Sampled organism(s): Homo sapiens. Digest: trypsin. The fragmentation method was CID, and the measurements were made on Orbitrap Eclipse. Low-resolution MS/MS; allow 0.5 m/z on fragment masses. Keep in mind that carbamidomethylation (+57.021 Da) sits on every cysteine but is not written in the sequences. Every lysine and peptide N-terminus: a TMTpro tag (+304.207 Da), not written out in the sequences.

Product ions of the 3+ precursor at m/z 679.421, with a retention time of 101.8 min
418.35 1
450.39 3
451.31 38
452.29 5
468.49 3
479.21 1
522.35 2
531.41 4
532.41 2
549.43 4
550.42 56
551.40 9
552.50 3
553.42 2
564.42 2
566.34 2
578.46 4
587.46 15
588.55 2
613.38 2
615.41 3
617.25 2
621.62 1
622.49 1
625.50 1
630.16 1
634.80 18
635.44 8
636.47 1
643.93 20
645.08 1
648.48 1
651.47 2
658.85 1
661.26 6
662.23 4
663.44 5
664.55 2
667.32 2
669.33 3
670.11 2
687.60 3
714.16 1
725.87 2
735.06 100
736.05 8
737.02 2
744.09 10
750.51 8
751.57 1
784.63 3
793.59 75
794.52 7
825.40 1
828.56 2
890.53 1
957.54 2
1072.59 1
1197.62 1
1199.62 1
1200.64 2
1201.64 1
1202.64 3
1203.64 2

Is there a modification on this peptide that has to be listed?
No reportable modification.

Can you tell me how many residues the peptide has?
Length: 13 residues.

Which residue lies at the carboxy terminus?
Lysine (K)

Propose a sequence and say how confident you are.
1. ILPSLEDTLSLVK 99%

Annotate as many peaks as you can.
y1 at 451.31; y2 at 550.42; y3 at 663.44; y4 at 750.51; b2 at 531.41; b8^2 at 587.46; b9^2 at 643.93; b11^2 at 744.09; b12^2 at 793.59; b8-H2O^2 at 578.46; b9-H2O^2 at 634.80; b11-H2O^2 at 735.06; b12-H2O^2 at 784.63; y1+i at 452.29; y2+i at 551.40; y3+i at 664.55; y4+i at 751.57

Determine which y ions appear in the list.
y1, y2, y3 and y4.

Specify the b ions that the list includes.
b2, b8, b9, b11 and b12.